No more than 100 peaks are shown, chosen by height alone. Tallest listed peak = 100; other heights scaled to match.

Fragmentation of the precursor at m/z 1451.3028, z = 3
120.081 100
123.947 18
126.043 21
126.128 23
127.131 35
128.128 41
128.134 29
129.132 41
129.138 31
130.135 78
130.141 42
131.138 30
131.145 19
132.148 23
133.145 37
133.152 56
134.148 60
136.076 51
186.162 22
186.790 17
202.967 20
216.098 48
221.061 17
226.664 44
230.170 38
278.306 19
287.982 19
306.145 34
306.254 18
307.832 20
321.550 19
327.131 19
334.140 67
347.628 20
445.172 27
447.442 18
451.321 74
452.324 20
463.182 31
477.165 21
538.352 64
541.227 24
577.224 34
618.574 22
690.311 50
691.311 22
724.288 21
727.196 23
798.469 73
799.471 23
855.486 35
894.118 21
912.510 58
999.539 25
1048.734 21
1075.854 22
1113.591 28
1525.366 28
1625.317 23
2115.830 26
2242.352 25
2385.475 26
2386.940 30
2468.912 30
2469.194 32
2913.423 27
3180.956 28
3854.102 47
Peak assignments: 120.081 is imm. F | 126.128 is reporter | 127.131 is reporter | 128.128 is reporter | 128.134 is reporter | 129.132 is reporter | 129.138 is reporter | 130.135 is reporter | 130.141 is reporter | 131.138 is reporter | 131.145 is reporter | 132.148 is reporter | 133.145 is reporter | 133.152 is reporter | 134.148 is reporter | 136.076 is imm. Y | 216.098 is NT internal | 306.145 is a3 | 334.140 is b3 | 445.172 is b4-18 | 451.321 is y1 | 452.324 is y1 13C | 463.182 is b4 | 538.352 is y2 | 577.224 is b5 | 690.311 is b6 | 691.311 is b6 13C | 798.469 is y4 | 799.471 is y4 13C | 855.486 is y5 | 912.510 is y6 | 999.539 is y7 | 1113.591 is y9
Leading candidate: [Acetyl]-SGFENLNTDFYQTSYSIDDQSQQSYDYGGSGGPYSK[TMTpro]
Match confidence: 90%
Modified residues: acetylation on the N-terminus and a TMTpro tag on K36
Elemental formula: C184[13C]7H268N44[15N]2O71
Monoisotopic mass: 4350.8950 Da
Precursor mass error: -1.9 ppm
Matched intensity: 62%
Cleavages seen: 11 of 35
Protein's organism: Homo sapiens
Neutral mass: 4350.887 Da

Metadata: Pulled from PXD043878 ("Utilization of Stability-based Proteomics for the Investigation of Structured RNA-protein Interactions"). This sample is of Homo sapiens origin. Conditions of this sample: strain: LNCaP; material: nuclear lysate. The enzyme used for digestion was trypsin. Measured on Orbitrap Exploris 480 (HCD).